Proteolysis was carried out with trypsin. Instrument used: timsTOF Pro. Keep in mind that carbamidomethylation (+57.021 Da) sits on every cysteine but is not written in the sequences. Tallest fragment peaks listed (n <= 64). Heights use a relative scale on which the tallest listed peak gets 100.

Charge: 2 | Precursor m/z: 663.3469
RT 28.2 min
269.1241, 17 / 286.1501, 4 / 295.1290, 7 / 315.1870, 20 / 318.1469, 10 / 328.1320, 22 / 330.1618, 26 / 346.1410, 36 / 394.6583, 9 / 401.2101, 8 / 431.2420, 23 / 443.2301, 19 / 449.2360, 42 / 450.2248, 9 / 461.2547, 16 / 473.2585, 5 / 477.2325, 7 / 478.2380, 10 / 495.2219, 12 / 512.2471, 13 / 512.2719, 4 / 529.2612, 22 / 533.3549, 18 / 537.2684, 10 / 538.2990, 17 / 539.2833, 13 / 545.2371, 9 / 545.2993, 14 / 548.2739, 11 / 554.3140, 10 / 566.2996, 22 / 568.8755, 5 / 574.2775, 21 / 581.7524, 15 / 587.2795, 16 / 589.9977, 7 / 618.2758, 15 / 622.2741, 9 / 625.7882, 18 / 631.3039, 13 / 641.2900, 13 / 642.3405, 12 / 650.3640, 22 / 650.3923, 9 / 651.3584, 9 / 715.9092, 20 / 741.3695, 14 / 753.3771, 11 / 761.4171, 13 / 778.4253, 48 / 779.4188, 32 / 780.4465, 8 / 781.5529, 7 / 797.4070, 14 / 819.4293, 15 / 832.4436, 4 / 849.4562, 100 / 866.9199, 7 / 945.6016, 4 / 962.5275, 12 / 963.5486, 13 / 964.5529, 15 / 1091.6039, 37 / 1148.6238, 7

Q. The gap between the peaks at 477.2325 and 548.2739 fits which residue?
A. The two peaks differ by 71.0414; this matches alanine (A), residue mass 71.0371.

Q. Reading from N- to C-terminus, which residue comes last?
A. R = arginine.

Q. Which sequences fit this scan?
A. FSELAQIYAQR, 0.99

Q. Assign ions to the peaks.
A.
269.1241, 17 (?) / 286.1501, 4 (y2-NH3) / 295.1290, 7 (?) / 315.1870, 20 (?) / 318.1469, 10 (?) / 328.1320, 22 (?) / 330.1618, 26 (?) / 346.1410, 36 (b3-H2O) / 394.6583, 9 (?) / 401.2101, 8 (?) / 431.2420, 23 (?) / 443.2301, 19 (?) / 449.2360, 42 (?) / 450.2248, 9 (?) / 461.2547, 16 (?) / 473.2585, 5 (y8-NH3 2+) / 477.2325, 7 (b4) / 478.2380, 10 (?) / 495.2219, 12 (?) / 512.2471, 13 (?) / 512.2719, 4 (?) / 529.2612, 22 (?) / 533.3549, 18 (?) / 537.2684, 10 (y4) / 538.2990, 17 (?) / 539.2833, 13 (?) / 545.2371, 9 (?) / 545.2993, 14 (?) / 548.2739, 11 (b5) / 554.3140, 10 (?) / 566.2996, 22 (?) / 568.8755, 5 (?) / 574.2775, 21 (?) / 581.7524, 15 (?) / 587.2795, 16 (?) / 589.9977, 7 (?) / 618.2758, 15 (?) / 622.2741, 9 (?) / 625.7882, 18 (?) / 631.3039, 13 (?) / 641.2900, 13 (?) / 642.3405, 12 (?) / 650.3640, 22 (y5) / 650.3923, 9 (?) / 651.3584, 9 (?) / 715.9092, 20 (?) / 741.3695, 14 (?) / 753.3771, 11 (?) / 761.4171, 13 (?) / 778.4253, 48 (y6) / 779.4188, 32 (?) / 780.4465, 8 (?) / 781.5529, 7 (?) / 797.4070, 14 (?) / 819.4293, 15 (?) / 832.4436, 4 (y7-NH3) / 849.4562, 100 (y7) / 866.9199, 7 (?) / 945.6016, 4 (?) / 962.5275, 12 (y8) / 963.5486, 13 (?) / 964.5529, 15 (?) / 1091.6039, 37 (y9) / 1148.6238, 7 (?)

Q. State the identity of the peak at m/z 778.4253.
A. That's y6 at m/z 778.4253, in other words the last 6 residues (QIYAQR), charge 1+.

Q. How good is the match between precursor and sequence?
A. The error is +1.3 ppm, given a calculated m/z of 663.3461.

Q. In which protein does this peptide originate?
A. Nitrilase family member 2 (NIT2, A0AC11APT8), residues 211 to 221; the same sequence is also encoded elsewhere (other genes: 1).

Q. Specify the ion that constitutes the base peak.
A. The m/z 849.4562 peak is y7, meaning the last 7 residues (AQIYAQR), charge 1+.